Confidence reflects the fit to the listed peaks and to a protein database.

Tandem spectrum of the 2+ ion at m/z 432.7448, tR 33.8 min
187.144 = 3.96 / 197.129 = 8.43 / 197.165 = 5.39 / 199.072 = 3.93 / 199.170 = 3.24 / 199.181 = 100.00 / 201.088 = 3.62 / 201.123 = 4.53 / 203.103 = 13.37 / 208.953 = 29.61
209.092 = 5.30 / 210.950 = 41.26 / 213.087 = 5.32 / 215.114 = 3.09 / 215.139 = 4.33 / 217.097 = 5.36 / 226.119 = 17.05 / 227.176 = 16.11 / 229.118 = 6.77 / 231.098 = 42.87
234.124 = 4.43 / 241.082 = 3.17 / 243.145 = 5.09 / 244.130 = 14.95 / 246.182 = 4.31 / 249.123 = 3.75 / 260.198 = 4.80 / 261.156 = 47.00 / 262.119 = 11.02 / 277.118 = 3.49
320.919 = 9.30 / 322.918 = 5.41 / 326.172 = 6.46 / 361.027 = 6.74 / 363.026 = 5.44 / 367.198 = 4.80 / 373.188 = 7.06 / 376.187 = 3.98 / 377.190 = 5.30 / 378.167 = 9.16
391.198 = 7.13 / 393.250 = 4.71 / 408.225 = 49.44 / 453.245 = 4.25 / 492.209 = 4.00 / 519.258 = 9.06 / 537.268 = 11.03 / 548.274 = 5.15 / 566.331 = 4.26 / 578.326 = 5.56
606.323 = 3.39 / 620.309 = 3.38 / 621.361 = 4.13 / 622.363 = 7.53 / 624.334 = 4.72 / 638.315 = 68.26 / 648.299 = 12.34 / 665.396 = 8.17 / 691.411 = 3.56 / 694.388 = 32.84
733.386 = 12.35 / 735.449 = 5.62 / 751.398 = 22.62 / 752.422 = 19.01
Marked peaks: 260.20: y2; 261.16: y4++; 735.45: y6; 231.10: b2; 213.09: b2-H2O; 326.17: b3-H2O; 203.10: a2
Leading candidate: ETINFIK
Reliability: leaning, 80%

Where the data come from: Organism of origin: Chlorobaculum tepidum TLS. Conditions of this sample: material: extracellular sulfur globules; time: 20 hours post incubation. Proteins were digested with trypsin. Fragmentation type: HCD.